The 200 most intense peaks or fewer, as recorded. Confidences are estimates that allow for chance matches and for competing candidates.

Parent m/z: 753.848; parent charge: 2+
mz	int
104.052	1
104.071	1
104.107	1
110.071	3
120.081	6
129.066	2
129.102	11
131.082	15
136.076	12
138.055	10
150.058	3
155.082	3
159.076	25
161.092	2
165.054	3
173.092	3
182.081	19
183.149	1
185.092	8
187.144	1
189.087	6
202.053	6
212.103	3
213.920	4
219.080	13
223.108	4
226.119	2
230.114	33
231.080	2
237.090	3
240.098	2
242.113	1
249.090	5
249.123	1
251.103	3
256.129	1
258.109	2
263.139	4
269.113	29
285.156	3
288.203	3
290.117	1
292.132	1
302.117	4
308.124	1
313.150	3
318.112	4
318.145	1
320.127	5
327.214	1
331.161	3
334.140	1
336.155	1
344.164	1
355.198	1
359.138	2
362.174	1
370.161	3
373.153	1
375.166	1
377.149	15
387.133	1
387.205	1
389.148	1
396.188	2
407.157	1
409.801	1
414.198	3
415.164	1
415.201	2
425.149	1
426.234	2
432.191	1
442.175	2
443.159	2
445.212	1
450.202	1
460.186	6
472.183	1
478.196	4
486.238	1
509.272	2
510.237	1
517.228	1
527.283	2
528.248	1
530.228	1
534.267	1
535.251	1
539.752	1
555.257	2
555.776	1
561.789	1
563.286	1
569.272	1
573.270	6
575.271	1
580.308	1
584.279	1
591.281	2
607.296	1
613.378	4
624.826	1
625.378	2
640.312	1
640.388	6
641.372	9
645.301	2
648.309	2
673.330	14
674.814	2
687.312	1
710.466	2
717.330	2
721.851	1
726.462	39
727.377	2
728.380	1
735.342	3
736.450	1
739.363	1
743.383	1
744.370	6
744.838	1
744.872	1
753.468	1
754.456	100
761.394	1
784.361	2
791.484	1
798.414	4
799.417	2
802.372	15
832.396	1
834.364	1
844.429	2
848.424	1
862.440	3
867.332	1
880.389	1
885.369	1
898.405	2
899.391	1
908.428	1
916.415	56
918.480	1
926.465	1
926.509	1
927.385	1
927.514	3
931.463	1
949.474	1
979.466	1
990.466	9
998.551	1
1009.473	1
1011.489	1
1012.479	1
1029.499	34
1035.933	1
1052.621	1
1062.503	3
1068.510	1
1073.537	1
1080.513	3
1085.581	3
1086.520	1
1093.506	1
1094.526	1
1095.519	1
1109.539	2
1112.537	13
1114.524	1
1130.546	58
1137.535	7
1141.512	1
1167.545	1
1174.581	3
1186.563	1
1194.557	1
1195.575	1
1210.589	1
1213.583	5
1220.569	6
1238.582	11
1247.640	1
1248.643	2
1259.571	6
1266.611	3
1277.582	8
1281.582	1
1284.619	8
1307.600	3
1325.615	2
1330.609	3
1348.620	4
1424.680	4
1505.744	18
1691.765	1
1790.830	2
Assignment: SAAM(+15.99)TLNERFTSY - secure
PTMs: oxidation on M4; Bonds covered: 11 of 12; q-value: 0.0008; Source protein: Bcl-2-associated transcription factor 1 (BCLAF1, Q9NYF8); Neutral mass: 1505.681 Da; Order not fixed by the main ion series: S1-A2
Fragment annotation: 182.081 (y1 +Y), 269.113 (y2 +S), 370.161 (y3 +T), 517.228 (y4 +F), 673.330 (y5 +R), 802.372 (y6 +E), 916.415 (y7 +N), 1029.499 (y8 +L), 1130.546 (y9 +T), 1277.582 (y10 +M(+15.99)), 1348.620 (y11 +A), 674.814 (y11^2), 159.076 (b2 +SA), 230.114 (b3 +A), 377.149 (b4 +M(+15.99)), 478.196 (b5 +T), 591.281 (b6 +L), 834.364 (b8 +NE), 990.466 (b9 +R), 1137.535 (b10 +F), 569.272 (b10^2), 1238.582 (b11 +T), 1325.615 (b12 +S), 251.103 (y2-18), 784.361 (y6-18), 898.405 (y7-18), 899.391 (y7-17), 450.202 (y7-17^2), 1011.489 (y8-18), 1012.479 (y8-17), 1112.537 (y9-18), 1213.583 (y10-64), 1259.571 (y10-18), 1284.619 (y11-64), 1330.609 (y11-18), 212.103 (b3-18), 313.150 (b4-64), 359.138 (b4-18), 414.198 (b5-64), 460.186 (b5-18), 527.283 (b6-64), 573.270 (b6-18), 687.312 (b7-18), 926.465 (b9-64), 1073.537 (b10-64), 1174.581 (b11-64), 1220.569 (b11-18), 1307.600 (b12-18), 131.082 (a2), 563.286 (a6), 1109.539 (a10), 1210.589 (a11), 721.851 (parent-64^2), 744.838 (parent-18^2), 161.092 (internal TS-28), 189.087 (internal TS), 219.080 (internal AM(+15.99)), 231.080 (internal M(+15.99)T-18), 249.090 (internal M(+15.99)T), 249.123 (internal FT), 290.117 (internal AAM(+15.99)), 302.117 (internal AM(+15.99)T-18), 318.145 (internal FTS-18), 320.127 (internal AM(+15.99)T), 336.155 (internal FTS), 344.164 (internal M(+15.99)TL-18), 362.174 (internal M(+15.99)TL), 534.267 (internal ERFT), 104.052 (M immonium), 120.081 (F immonium), 136.076 (Y immonium)

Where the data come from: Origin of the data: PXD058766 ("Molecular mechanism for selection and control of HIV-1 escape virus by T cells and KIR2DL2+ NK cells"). Organisms in this study: Homo sapiens and Human immunodeficiency virus 1. The sample: strain: CD4.221-C*12:02; material: B lymphoblastoid cells; treatment: HIV-1 NL4-3 PolV472A infection; genotype: virus Pol V472A mutant; time: 3 days post infection; extract: HLA class I peptides (W6/32 immunoprecipitation); fraction: odd fraction pool. Protease: none. Spectra from Q Exactive HF.